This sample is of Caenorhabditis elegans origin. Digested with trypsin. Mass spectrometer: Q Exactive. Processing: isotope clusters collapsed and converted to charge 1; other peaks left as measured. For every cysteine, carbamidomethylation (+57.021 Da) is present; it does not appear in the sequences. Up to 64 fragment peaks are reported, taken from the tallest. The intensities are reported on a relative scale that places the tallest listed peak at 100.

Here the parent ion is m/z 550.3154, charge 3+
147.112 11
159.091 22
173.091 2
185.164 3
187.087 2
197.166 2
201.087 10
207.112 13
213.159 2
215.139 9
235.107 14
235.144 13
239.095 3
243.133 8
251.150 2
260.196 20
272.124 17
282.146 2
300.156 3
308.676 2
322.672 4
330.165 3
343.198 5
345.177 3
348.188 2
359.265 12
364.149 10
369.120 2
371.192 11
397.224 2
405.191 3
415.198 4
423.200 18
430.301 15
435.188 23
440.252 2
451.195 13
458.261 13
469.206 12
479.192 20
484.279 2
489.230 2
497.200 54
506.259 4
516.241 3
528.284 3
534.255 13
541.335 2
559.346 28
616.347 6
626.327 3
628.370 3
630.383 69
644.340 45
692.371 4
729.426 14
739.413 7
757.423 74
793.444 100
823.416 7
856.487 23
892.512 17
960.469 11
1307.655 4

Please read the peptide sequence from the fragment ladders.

The precursor at m/z 550.3154 with charge 3+ has a neutral mass of 1647.924 Da.

Starting from water plus a proton (19.018), the y series reads from the C-terminus:
y1 147.112: +128.094 = K
y2 260.196: +113.084 = L/I
y3 359.265: +99.069 = V
y4 430.301: +71.036 = A
y5 559.346: +129.045 = E
y6 630.383: +71.037 = A
y7 793.444: +163.061 = Y
y8 892.512: +99.068 = V
Subtract the last y ion from the whole peptide (MH+): 756.42 = a gap of unknown composition

In the b series, reading runs from the N-terminus and begins at a proton (1.007):
b ion 345.177: +344.170 = a gap of unknown composition
b ion 458.261: +113.084 = L/I
b ion 644.340: +186.079 = W
b ion 757.423: +113.083 = L/I
b ion 856.487: +99.064 = V

Partial sequence: <344.170>LWLVYAEAVLK. Each L may be isoleucine.

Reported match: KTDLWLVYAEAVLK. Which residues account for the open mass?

Gap 344.170 -> KTD (344.170)
Calculated mass 1647.924 Da; observed 1647.924 Da.

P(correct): 0.99
Annotated peaks: y1 at 147.112; y2 at 260.196; y3 at 359.265; y4 at 430.301; y5 at 559.346; y6 at 630.383; y7 at 793.444; y7²⁺ at 397.224; y8 at 892.512; b3 at 345.177; b3²⁺ at 173.091; b4 at 458.261; b5 at 644.340; b5²⁺ at 322.672; b6 at 757.423; b7 at 856.487; y5-H2O at 541.335; b4-H2O at 440.252; b5-H2O at 626.327; b6-H2O at 739.413; a5 at 616.347; a6 at 729.426; internal LV-CO at 185.164; internal AE at 201.087; internal YA-CO at 207.112; internal LV at 213.159; internal YA at 235.107; internal AEA at 272.124; internal EAV-H2O at 282.146; internal EAV at 300.156; internal TDL at 330.165; internal YAE at 364.149; internal AEAV at 371.192; internal DLW at 415.198; internal YAEA at 435.188; internal TDLW at 516.241; internal DLWL at 528.284; immonium W at 159.091